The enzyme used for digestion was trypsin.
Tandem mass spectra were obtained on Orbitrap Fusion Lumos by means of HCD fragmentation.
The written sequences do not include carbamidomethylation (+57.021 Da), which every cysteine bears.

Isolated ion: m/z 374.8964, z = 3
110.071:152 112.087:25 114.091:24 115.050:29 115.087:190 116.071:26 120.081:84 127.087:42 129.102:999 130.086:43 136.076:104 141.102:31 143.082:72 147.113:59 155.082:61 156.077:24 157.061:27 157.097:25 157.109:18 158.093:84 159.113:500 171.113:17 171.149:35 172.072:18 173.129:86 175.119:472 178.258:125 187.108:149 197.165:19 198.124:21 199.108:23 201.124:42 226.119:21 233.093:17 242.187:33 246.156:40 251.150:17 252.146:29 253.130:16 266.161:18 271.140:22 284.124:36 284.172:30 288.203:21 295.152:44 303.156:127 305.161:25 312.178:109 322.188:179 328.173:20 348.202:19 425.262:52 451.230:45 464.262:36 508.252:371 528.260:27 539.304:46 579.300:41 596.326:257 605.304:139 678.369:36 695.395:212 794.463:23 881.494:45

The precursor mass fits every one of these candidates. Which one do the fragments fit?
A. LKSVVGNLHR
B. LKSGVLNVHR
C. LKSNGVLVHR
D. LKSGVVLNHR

Option: A; peptide: LKSVVGNLHR. Matched fragment ions of the b and y series: 10 for A, 5 for B, 5 for C and 6 for D.

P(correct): 98%
Matched peaks:
mz,ion
175.119,y1 +R
312.178,y2 +H
425.262,y3 +L
539.304,y4 +N
596.326,y5 +G
695.395,y6 +V
348.202,y6 2+
794.463,y7 +V
881.494,y8 +S
242.187,b2 +LK
157.109,y1-H2O
158.093,y1-NH3
295.152,y2-NH3
579.300,y5-NH3
678.369,y6-NH3
271.140,int VGN
110.071,immonium H
112.087,immonium R-NH3